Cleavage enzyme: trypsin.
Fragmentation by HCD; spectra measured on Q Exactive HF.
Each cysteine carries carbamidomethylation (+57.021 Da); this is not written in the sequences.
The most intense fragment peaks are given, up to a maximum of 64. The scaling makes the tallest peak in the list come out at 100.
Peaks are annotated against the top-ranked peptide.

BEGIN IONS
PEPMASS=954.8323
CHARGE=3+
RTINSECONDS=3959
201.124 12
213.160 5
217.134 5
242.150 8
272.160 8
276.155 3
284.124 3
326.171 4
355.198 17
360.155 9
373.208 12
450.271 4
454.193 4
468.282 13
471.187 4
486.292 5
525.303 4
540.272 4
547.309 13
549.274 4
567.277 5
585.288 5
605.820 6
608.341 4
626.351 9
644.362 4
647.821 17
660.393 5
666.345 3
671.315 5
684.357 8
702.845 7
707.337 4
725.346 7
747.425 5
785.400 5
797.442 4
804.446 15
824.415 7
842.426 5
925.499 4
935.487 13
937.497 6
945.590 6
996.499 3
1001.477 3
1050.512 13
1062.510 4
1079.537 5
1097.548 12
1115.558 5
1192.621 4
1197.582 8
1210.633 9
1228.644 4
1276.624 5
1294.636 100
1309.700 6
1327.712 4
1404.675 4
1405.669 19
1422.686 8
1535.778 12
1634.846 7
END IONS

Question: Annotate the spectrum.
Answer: 201.124 -> b2; 213.160 -> internal IV; 242.150 -> internal IQ; 272.160 -> b3; 276.155 -> y2; 284.124 -> internal PDA; 355.198 -> b4-18; 360.155 -> internal PFD; 373.208 -> b4; 468.282 -> b5-18; 486.292 -> b5; 525.303 -> b6-18; 547.309 -> y5; 585.288 -> internal PDASTI; 626.351 -> b7-18; 644.362 -> b7; 647.821 -> y12^2; 660.393 -> y6; 702.845 -> y13-18^2; 747.425 -> y7; 804.446 -> y8; 935.487 -> y9; 996.499 -> b11-18; 1050.512 -> y10; 1097.548 -> b12-18; 1115.558 -> b12; 1197.582 -> y11; 1210.633 -> b13-18; 1228.644 -> b13; 1276.624 -> y12-18; 1294.636 -> y12; 1309.700 -> b14-18; 1327.712 -> b14; 1404.675 -> y13-18; 1405.669 -> y13-17; 1422.686 -> y13; 1535.778 -> y14; 1634.846 -> y15

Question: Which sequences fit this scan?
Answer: SLATIGTPDASTIVIQPFDMGSIGTIEK
Probability: 99%

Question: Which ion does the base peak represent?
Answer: m/z 1294.636 is labelled y12, which refers to the last 12 residues (PFDMGSIGTIEK), charge 1+.

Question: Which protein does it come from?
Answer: Ribosome-recycling factor (frr, P74456), residues 50 to 77.

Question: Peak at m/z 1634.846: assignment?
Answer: The peak at m/z 1634.846 is y15: the last 15 residues (VIQPFDMGSIGTIEK), charge 1+.

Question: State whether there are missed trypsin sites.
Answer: It has none.